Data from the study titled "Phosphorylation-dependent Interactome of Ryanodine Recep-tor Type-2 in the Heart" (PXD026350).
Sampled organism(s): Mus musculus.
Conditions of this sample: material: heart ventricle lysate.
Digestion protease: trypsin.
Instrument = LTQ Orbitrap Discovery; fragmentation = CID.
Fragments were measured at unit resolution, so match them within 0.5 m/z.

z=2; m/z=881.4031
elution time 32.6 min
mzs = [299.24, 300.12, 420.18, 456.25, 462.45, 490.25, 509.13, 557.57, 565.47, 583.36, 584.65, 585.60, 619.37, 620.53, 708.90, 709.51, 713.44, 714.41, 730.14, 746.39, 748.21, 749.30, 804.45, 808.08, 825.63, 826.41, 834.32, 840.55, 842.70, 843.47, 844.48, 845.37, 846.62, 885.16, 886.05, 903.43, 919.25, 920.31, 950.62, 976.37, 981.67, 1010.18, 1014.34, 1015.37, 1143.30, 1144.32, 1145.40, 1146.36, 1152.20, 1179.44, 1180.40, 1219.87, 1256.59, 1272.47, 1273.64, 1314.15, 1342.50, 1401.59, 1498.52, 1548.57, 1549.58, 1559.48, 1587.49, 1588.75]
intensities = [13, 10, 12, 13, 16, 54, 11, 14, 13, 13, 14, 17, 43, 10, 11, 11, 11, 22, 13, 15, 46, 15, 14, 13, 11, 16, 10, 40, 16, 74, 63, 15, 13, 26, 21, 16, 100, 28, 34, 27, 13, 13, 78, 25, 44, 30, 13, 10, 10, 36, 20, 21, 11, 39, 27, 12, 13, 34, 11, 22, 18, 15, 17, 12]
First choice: (cam)-RFEEEGNPYYSSAR (highly likely, 90%)
PTMs: carbamidomethylation on the N-terminus; Chemical formula: C76H108N22O27; Calculated monoisotopic mass: 1760.7754 Da; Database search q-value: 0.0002; Species: Mus musculus; Neutral mass: 1760.792 Da
Matched peaks:
420.18  y4
583.36  y5
746.39  y6
843.47  y7
1014.34  y9
1143.30  y10
1272.47  y11
1401.59  y12
1548.57  y13
490.25  b3
619.37  b4
748.21  b5
919.25  b7
1179.44  b9
1342.50  b10
1587.49  b13
730.14  b5-H2O
1498.52  b12-H2O
620.53  b4 M+1
749.30  b5 M+1
920.31  b7 M+1
1015.37  y9 M+1
1144.32  y10 M+1
1180.40  b9 M+1
1273.64  y11 M+1
1549.58  y13 M+1